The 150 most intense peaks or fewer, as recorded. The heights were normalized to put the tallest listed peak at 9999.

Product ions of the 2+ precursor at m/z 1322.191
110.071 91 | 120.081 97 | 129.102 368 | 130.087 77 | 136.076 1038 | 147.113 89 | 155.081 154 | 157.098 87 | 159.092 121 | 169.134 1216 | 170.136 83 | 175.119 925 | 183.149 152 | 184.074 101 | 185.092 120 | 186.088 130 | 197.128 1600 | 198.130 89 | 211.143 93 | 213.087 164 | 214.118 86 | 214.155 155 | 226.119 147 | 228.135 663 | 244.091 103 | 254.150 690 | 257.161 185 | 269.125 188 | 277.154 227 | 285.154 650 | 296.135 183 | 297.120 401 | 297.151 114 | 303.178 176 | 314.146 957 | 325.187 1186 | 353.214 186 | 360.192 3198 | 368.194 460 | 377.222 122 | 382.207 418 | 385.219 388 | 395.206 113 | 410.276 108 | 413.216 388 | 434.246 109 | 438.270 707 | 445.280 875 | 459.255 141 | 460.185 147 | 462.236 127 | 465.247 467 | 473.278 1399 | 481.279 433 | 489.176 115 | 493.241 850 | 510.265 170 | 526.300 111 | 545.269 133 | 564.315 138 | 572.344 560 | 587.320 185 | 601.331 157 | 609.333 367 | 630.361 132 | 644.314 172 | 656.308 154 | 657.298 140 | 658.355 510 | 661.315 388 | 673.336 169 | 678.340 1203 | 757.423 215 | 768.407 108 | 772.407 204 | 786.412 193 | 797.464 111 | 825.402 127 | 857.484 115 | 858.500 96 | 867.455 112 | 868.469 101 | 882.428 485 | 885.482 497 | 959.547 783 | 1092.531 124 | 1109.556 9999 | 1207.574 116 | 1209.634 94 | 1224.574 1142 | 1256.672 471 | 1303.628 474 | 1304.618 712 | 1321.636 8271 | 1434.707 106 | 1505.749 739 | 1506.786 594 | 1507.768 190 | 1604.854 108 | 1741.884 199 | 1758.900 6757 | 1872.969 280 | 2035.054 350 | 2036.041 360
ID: VQGGAPVYLPGVAIPN(deam)GGIGFPMFQR [0.99]
Modified residues: deamidation on N16
Intensity explained: 68%
Bond coverage: 17 of 25
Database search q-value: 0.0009
Precursor neutral mass: 2642.367 Da
Residues whose order the peaks leave open: V1-Q2, G4-A5, P10-G11, I14-P15, G17-I19, P22-F24
Annotated peaks:
m/z 1109.56: y_10
m/z 1758.90: y_17
m/z 360.19: internal-PVY
m/z 197.13: internal-PV
m/z 473.28: internal-PVYL
m/z 169.13: internal-PV-CO
m/z 678.34: y_5
m/z 325.19: internal-GAPV
m/z 1224.57: y_11
m/z 136.08: Y immonium
m/z 314.15: internal-QGGA
m/z 175.12: y_1
m/z 493.24: b_6-NH3
m/z 1505.75: y_14
m/z 1304.62: y_12-NH3
m/z 438.27: internal-PGVAI
m/z 254.15: internal-PGV
m/z 228.14: b_2
m/z 285.15: b_3
m/z 885.48: b_9
m/z 882.43: y_7
m/z 661.32: y_5-NH3
m/z 413.22: b_5
m/z 385.22: a_5
m/z 129.10: internal-GV-CO
m/z 609.33: b_7
m/z 2036.04: y_19 M+1
m/z 2035.05: y_19
m/z 277.15: internal-YL
m/z 772.41: b_8
m/z 1741.88: y_17-NH3
m/z 257.16: a_3
m/z 303.18: y_2
m/z 510.27: b_6
m/z 213.09: internal-PN(deam)
m/z 155.08: internal-PG
m/z 183.15: internal-LP-CO
m/z 226.12: internal-GAP
m/z 186.09: internal-QG
m/z 825.40: y_6
m/z 1092.53: y_10-NH3
m/z 185.09: internal-PN(deam)-CO
m/z 1207.57: y_11-NH3
m/z 857.48: a_9
m/z 395.21: b_5-H2O
m/z 867.46: b_9-H2O
m/z 1604.85: y_15
m/z 1434.71: y_13
m/z 868.47: b_9-NH3
m/z 120.08: F immonium
m/z 211.14: internal-LP
m/z 198.13: internal-PV M+1
m/z 157.10: internal-GV
m/z 170.14: internal-PV-CO M+1

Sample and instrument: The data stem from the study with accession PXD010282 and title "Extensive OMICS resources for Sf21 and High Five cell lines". Species listed for the study: Spodoptera frugiperda and Trichoplusia ni. Experimental condition: strain: Sf21; material: cells; extract: tryptic peptides, high pH reversed-phase prefractionated; method: MaxQuant Andromeda peak list, HCD FTMS. The digesting enzyme was trypsin. Fragments with a clear isotope pattern were recalculated as singly charged ions.